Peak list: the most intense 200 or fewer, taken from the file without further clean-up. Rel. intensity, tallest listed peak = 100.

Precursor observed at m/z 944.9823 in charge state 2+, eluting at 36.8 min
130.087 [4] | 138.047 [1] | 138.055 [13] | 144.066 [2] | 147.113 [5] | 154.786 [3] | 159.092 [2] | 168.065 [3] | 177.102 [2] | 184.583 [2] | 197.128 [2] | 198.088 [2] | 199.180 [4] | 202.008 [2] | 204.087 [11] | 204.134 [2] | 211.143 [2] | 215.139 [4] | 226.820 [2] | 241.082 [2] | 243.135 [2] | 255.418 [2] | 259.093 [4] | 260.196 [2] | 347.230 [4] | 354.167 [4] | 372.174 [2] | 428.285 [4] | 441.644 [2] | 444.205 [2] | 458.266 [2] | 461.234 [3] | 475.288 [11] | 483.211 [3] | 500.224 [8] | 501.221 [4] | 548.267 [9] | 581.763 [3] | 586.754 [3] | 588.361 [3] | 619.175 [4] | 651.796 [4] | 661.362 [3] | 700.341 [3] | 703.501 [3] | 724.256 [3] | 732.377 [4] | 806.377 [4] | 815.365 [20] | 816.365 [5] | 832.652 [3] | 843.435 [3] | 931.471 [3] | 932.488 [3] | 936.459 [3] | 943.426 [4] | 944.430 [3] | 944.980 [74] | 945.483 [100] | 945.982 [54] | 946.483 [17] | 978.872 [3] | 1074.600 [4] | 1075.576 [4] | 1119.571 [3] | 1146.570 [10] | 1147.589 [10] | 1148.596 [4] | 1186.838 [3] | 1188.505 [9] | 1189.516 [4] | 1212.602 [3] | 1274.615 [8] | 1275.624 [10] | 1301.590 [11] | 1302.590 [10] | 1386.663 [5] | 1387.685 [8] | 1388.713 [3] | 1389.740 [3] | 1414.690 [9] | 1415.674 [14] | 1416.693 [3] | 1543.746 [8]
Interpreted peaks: 147.11 = y1 +K, 260.20 = y2 +I, 347.23 = y3 +S, 475.29 = y4 +Q, 1074.60 = y9, 1389.74 = y12 +SID, 500.22 = b5, 700.34 = b7 +SI, 815.37 = b8 +D, 1188.51 = b11 +QC(+71.04)A, 1301.59 = b12 +L, 1414.69 = b13 +I, 130.09 = y1-NH3, 458.27 = y4-NH3, 806.38 = b15-H2O^2, 936.46 = p-NH3^2, 944.98 = p^2, 816.37 = b8 M+1, 945.48 = p^2 M+1, 945.98 = p^2 M+2, 946.48 = p^2 M+3, 1189.52 = b11 M+1, 1302.59 = b12 M+1
First choice: GNRGDSIDQC(+71.04)ALIQSIK
Probability: 99%
Modifications: propionamide on C10; Elemental formula: C77H133N25O28S; Calculated mass: 1887.9473 Da; Error: +1.5 ppm; Backbone bonds with an ion: 9 of 16; Protein's organism: Homo sapiens; Precursor neutral mass: 1887.950 Da; Order not shown by the fragments: G1-D5, S6-I7, Q9-A11

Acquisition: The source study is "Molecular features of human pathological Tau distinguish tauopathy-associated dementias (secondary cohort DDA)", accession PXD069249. Derived from Homo sapiens. Brain homogenised, sarkosyl-insoluble fraction isolated, FASP digestion with trypsin, C18 desalting; nanoLC (120 min gradient, C18) on Q Exactive, label-free DDA with HCD. The sample: material: brain tissue, Brodmann area 39; extract: sarkosyl-insoluble fraction; clinical group: progressive supranuclear palsy. Peptides were produced with trypsin as the protease. Instrument: Q Exactive HF; fragmentation: HCD.